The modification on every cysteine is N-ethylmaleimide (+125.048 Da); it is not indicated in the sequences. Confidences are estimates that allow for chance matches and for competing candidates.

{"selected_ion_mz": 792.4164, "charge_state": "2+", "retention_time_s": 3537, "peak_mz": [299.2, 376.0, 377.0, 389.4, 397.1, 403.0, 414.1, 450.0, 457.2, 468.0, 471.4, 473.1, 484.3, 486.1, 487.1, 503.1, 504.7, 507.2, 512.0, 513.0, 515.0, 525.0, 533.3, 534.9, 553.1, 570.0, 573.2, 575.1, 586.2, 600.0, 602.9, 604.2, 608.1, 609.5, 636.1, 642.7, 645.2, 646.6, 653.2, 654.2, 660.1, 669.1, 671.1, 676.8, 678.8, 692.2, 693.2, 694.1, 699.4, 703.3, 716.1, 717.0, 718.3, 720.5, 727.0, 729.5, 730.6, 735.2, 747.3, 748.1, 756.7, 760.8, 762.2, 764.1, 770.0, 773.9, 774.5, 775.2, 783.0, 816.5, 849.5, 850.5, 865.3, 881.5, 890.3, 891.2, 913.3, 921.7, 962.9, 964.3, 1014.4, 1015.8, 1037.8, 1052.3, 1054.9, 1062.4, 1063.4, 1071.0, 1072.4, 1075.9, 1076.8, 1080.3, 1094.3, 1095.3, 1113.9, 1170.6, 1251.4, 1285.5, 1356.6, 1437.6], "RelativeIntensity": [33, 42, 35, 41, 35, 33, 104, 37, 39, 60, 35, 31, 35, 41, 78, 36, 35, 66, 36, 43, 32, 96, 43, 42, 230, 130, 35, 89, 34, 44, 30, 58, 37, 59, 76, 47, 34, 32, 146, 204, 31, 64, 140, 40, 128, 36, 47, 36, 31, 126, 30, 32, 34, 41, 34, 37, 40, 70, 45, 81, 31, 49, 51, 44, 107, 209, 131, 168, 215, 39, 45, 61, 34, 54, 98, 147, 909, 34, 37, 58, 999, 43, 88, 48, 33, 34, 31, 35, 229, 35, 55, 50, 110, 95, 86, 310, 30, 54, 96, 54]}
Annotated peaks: 299.2 = b3, 397.1 = b4-NH3, 414.1 = b4, 486.1 = y4-H2O, 487.1 = y4-NH3, 553.1 = b6-NH3, 570.0 = b6, 575.1 = y5, 653.2 = b7-H2O, 654.2 = b7-NH3, 671.1 = b7, 678.8 = y13++, 703.3 = y6, 783.0 = prec-H2O++, 881.5 = b9, 913.3 = y8, 1014.4 = y9, 1062.4 = b11-H2O, 1080.3 = b11, 1170.6 = y11, 1285.5 = y12, 1356.6 = y13, 1437.6 = b14
Peptide call: LNADGVTPIQADLEK, probability 0.99
Mods: none
Elemental formula: C68H114N18O25
Calculated mass: 1582.8203 Da
Error: -1.3 ppm
Backbone bonds with an ion: 9 of 14
Order taken from the database: L1-N2, G5-V6, P8-I9, D12-E14

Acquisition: Digest: trypsin. Instrument = Orbitrap Fusion Lumos; fragmentation = CID. MS2 resolution: low (0.5 m/z tolerance).